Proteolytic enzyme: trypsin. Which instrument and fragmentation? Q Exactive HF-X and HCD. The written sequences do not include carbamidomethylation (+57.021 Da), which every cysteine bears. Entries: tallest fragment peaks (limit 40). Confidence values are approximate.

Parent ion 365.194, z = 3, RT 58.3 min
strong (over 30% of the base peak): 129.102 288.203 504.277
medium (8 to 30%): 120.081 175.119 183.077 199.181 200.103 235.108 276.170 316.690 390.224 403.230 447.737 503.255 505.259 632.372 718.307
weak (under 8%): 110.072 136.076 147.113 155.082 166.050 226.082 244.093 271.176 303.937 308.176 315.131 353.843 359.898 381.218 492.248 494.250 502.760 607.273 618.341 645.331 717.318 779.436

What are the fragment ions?
129.102 = y(1)-H2O | 120.081 = immonium F | 632.372 = y(5) | 390.224 = y(6)++ | 183.077 = b(2)-NH3 | 316.690 = y(5)++ | 200.103 = b(2) | 447.737 = y(7)++ | 147.113 = y(1) | 779.436 = y(6) | 308.176 = y(5)-NH3++ | 315.131 = b(3)

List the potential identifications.
  QADFFQIPK - 90%

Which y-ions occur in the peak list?
y1, y5, y6 and y7.

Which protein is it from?
Protein HEATR9 (Heatr9, Q5QNV8), residues 7 to 15.